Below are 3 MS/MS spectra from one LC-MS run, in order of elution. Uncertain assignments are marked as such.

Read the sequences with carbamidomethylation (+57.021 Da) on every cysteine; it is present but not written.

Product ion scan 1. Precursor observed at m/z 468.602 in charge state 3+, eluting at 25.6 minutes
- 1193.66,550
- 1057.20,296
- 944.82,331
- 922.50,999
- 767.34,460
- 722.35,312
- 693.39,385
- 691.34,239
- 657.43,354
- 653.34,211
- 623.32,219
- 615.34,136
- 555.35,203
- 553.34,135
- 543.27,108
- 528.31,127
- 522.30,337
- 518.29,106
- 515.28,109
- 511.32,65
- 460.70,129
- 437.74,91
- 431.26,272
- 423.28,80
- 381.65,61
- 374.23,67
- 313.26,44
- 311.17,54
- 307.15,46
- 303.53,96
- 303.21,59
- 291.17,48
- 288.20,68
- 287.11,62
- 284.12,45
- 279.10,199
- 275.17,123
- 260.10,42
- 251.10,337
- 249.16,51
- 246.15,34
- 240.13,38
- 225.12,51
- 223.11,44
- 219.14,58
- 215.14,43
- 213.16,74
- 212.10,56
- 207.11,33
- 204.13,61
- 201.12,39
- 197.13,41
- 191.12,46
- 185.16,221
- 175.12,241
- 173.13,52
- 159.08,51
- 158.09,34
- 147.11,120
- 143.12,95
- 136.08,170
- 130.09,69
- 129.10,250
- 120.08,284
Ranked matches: {"KVVIDFSSPNVAK": "fairly confident, 85%"}
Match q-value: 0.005
Species: Chlamydomonas reinhardtii
Neutral mass: 1402.784 Da
Order not shown by the fragments: K1-D5, F6-S7, N10-A12
Ion assignments:
m/z 147.11: y1
m/z 431.26: y4
m/z 528.31: y5
m/z 615.34: y6
m/z 555.35: b5
m/z 129.10: y1-H2O
m/z 130.09: y1-NH3
m/z 201.12: y2-NH3
m/z 120.08: immonium F

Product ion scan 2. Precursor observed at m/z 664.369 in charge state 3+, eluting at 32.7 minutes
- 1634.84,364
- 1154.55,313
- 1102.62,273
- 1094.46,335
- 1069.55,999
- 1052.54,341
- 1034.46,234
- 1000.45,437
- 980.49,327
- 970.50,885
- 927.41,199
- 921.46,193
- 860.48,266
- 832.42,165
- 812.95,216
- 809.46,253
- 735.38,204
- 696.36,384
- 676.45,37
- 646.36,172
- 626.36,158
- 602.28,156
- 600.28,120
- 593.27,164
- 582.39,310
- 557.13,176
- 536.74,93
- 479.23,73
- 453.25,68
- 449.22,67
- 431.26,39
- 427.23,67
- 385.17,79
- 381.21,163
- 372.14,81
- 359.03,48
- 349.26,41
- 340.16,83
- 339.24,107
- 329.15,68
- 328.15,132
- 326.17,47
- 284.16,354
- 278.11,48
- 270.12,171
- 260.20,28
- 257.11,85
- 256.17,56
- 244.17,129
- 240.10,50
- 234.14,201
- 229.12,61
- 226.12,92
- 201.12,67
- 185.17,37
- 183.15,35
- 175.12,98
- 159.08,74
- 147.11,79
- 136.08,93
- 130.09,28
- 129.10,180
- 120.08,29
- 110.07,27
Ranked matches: {"DIKPQNLLVNTETHQLK": "confident, 99%"}
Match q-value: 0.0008
Neutral mass: 1990.085 Da
Order not shown by the fragments: D1-I2, K3-N6, N10-E12, T13-Q15
Ion assignments:
m/z 147.11: y1
m/z 260.20: y2
m/z 626.36: y5
m/z 970.50: y8
m/z 1069.55: y9
m/z 229.12: b2
m/z 696.36: b6
m/z 809.46: b7
m/z 129.10: y1-H2O
m/z 130.09: y1-NH3
m/z 1052.54: y9-NH3
m/z 453.25: b8-NH3(2+)
m/z 201.12: a2
m/z 339.24: int(IKP)
m/z 340.16: int(PQN)
m/z 110.07: immonium H

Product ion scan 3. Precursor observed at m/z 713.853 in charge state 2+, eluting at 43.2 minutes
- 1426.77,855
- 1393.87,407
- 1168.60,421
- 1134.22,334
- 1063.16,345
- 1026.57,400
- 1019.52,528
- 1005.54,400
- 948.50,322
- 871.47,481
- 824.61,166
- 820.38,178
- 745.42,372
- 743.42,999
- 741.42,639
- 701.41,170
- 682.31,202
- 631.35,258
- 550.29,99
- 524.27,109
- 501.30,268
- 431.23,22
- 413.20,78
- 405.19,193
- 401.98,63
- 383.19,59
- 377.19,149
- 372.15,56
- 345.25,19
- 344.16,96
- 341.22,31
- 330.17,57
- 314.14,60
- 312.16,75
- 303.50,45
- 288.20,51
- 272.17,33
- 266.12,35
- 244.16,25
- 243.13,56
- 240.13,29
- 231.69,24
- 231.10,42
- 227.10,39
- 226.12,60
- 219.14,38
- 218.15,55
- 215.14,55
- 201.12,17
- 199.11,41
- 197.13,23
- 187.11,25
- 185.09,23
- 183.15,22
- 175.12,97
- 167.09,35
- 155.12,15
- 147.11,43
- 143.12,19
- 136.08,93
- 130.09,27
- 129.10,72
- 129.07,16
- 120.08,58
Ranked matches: {"EEYGGFITNQLR": "doubtful, 25%"}
Neutral mass: 1425.691 Da
Ion assignments:
m/z 175.12: y1
m/z 288.20: y2
m/z 631.35: y5
m/z 1005.54: y9
m/z 1168.60: y10
m/z 231.10: a2
m/z 120.08: immonium F
m/z 136.08: immonium Y

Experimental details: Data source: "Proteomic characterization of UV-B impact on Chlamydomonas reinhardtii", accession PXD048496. Organism: Chlamydomonas reinhardtii. The study examines how UV-B exposure changes the proteome of the green alga Chlamydomonas reinhardtii, with attention to photoprotection and light-harvesting complex proteins. Cells were exposed to UV-B or kept under a UV-B-blocking filter, both under dim white light, for 16 h, in three biological replicates each. The proteins had been digested by trypsin. Recorded on Q Exactive HF.